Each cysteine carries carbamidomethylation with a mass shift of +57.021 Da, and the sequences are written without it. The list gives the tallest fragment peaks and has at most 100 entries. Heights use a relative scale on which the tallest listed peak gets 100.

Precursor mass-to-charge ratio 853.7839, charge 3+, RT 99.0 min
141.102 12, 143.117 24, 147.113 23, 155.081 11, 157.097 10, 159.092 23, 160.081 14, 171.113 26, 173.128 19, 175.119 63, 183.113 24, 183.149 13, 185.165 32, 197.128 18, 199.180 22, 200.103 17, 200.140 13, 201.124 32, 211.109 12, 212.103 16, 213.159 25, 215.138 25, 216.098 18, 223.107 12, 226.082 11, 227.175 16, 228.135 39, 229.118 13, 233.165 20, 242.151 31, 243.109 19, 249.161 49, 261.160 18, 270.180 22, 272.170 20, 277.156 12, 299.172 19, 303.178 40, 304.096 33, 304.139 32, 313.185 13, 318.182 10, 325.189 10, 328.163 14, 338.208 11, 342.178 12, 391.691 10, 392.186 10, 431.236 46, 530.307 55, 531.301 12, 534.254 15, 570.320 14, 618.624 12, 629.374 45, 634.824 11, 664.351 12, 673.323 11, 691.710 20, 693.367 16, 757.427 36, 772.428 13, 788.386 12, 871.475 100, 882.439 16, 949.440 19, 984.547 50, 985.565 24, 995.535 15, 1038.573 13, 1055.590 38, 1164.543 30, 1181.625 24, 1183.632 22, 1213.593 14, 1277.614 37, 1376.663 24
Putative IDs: {"YLN(+0.98)SFSHVGTGIVQAINQVVQGAR": "firm"}
Mods: deamidation on N3 | Molecular formula: C113H179N33O35 | Explained intensity: 59% | Bonds covered: 15 of 23 | Protein: Collagen alpha-2(VI) chain (COL6A2, A0AAA9TXG2) | Residues: 918-941 | Species: Bos taurus | Measured neutral mass: 2558.330 Da
Identified fragments: 143.117 -> int. GI-CO; 157.097 -> int. VG; 171.113 -> int. GI; 175.119 -> y1; 185.165 -> int. IV-CO; 200.103 -> int. QA; 200.140 -> int. VQ-CO; 201.124 -> int. LN(+0.98)-CO; 213.159 -> int. IV; 216.098 -> int. GTG; 228.135 -> int. VQ; 229.118 -> int. LN(+0.98); 243.109 -> int. NQ; 249.161 -> a2; 270.180 -> int. GIV; 277.156 -> b2; 299.172 -> int. VQA; 303.178 -> y3; 313.185 -> int. QAI; 342.178 -> int. NQV; 392.186 -> b3; 431.236 -> y4; 530.307 -> y5; 629.374 -> y6; 757.427 -> y7; 788.386 -> b15²⁺; 871.475 -> y8; 949.440 -> b8; 984.547 -> y9; 1038.573 -> y10-NH3; 1055.590 -> y10; 1164.543 -> b11; 1183.632 -> y11; 1277.614 -> b12; 1376.663 -> b13

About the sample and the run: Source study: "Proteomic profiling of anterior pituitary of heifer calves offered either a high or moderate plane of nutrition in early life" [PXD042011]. Species of origin: Bos taurus. Sample conditions: material: anterior pituitary; time: 21 weeks of age. Proteolysis was carried out with trypsin. MS instrument: Q Exactive HF | fragmentation: HCD.